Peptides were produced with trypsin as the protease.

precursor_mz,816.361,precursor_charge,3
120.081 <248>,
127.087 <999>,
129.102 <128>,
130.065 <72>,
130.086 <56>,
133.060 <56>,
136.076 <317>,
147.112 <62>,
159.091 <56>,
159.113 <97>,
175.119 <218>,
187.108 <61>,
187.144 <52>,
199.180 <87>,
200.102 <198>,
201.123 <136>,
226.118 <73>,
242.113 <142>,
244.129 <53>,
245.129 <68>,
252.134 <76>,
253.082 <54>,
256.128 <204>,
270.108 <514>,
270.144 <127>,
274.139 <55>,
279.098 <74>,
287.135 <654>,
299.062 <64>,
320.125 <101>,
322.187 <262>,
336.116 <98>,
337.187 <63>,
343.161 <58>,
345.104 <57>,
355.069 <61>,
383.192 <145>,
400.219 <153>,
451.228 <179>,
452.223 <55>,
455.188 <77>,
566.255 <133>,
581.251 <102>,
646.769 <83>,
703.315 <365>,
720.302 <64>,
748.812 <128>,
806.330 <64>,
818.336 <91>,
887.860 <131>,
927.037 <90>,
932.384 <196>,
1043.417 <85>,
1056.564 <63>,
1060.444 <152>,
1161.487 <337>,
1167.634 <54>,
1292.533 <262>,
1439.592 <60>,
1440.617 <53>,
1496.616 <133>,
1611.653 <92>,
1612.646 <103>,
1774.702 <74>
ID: DK[+43.0058]LSSVYDGFMTQNDHDEFR
Conf.: very likely, 85%
Also possible: -
Elemental formula: C104H151N29O38S
Share of listed intensity explained: 68%
Backbone bonds with an ion: 17 of 19
Species: Salpingoeca rosetta
Labelled peaks: {"120.081": "imm(F)", "136.076": "imm(Y)", "159.113": "internal-SV-28", "175.119": "y1", "187.108": "internal-SV", "201.123": "internal-LS", "226.118": "y3(2+)", "244.129": "b4(2+)", "256.128": "internal-SSV-18", "270.108": "b2-17", "274.139": "internal-SSV", "279.098": "internal-YD", "287.135": "b2", "320.125": "internal-DGF", "322.187": "y2", "336.116": "internal-YDG", "383.192": "b3-17", "400.219": "b3", "451.228": "y3", "566.255": "y4", "581.251": "y9(2+)", "646.769": "y10(2+)", "703.315": "y5", "720.302": "y11(2+)", "748.812": "y12(2+)", "806.330": "y13(2+)", "818.336": "y6", "887.860": "y14(2+)", "932.384": "y7", "1043.417": "y8-17", "1060.444": "y8", "1161.487": "y9", "1292.533": "y10", "1439.592": "y11", "1496.616": "y12", "1611.653": "y13", "1612.646": "y13+i", "1774.702": "y14"}